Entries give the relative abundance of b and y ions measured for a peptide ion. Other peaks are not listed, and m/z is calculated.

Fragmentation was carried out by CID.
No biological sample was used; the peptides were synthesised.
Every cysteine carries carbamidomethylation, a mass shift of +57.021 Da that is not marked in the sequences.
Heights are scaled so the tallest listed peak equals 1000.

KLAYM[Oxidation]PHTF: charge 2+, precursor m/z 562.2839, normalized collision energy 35
166.086	20 y1
242.186	71 b2
267.134	182 y2
313.223	43 b3
404.193	46 y3
406.176	34 y6++
429.221	342 b7++
441.694	6 y7++
476.287	104 b4
479.744	1000 b8++
498.236	37 y8++
501.246	295 y4
623.322	231 b5
648.281	81 y5
720.375	18 b6
811.344	157 y6
857.434	304 b7
882.381	440 y7
958.482	12 b8
995.466	423 y8

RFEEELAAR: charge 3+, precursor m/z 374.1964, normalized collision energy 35
159.100	9 y3++
175.119	269 y1
217.113	26 b3++
246.156	815 y2
280.164	14 y5++
304.177	14 b2
317.193	22 y3
344.685	32 y6++
346.156	79 b5++
409.206	8 y7++
430.277	118 y4
433.219	4 b3
438.217	1000 b7++
482.740	12 y8++
559.320	2 y5
562.262	5 b4
875.426	21 b7

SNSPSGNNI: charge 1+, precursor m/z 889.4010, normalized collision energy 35
360.188	3 y3
386.167	2 b4
417.209	6 y4
473.199	15 b5
504.241	5 y5
530.221	11 b6
601.294	1000 y6
644.263	58 b7
688.326	413 y7
758.306	82 b8
802.369	5 y8

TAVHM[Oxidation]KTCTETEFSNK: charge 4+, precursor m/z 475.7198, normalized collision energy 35
147.113	21 y1
173.092	77 b2
205.113	8 b4++
228.788	3 b6+++
248.132	219 y4++
261.156	32 y2
262.471	13 b7+++
272.160	25 b3
312.653	32 y5++
342.679	19 b6++
348.188	292 y3
349.497	56 b9+++
363.177	251 y6++
392.511	385 b10+++
409.219	25 b4
426.194	371 b11+++
427.698	130 y7++
448.875	71 y11+++
469.208	229 b12+++
473.218	3 b8++
495.256	1000 y4
518.231	39 b13+++
523.742	28 b9++
543.573	32 y13+++
556.255	19 b5
558.237	19 y9++
576.596	148 y14+++
585.255	36 b15+++
588.263	445 b10++
600.275	53 y15+++
608.761	66 y10++
624.299	204 y5
638.787	458 b11++
684.350	18 b6
703.308	647 b12++
725.346	187 y6
746.326	18 y12++
776.842	21 b13++
785.397	12 b7
820.358	8 b14++
854.389	12 y7
945.428	2 b8
1046.476	1 b9
1216.515	2 y10

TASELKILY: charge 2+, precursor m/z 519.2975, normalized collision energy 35
173.092	155 b2
182.081	365 y1
260.124	23 b3
295.165	155 y2
325.218	1 y5++
372.219	24 b7++
389.167	49 b4
408.249	28 y3
428.761	126 b8++
433.255	148 y7++
468.774	10 y8++
502.251	84 b5
536.344	145 y4
630.346	47 b6
649.428	205 y5
743.430	288 b7
778.471	99 y6
856.514	1000 b8
865.503	761 y7
936.540	11 y8

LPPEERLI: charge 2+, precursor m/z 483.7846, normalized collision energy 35
211.144	240 b2
245.186	6 y2
308.197	8 b3
330.190	1 y5++
361.695	12 b6++
378.716	326 y6++
401.287	35 y3
418.237	63 b7++
427.243	923 y7++
437.239	13 b4
530.330	26 y4
566.282	8 b5
659.372	20 y5
722.383	8 b6
756.425	1000 y6
835.467	12 b7
853.478	14 y7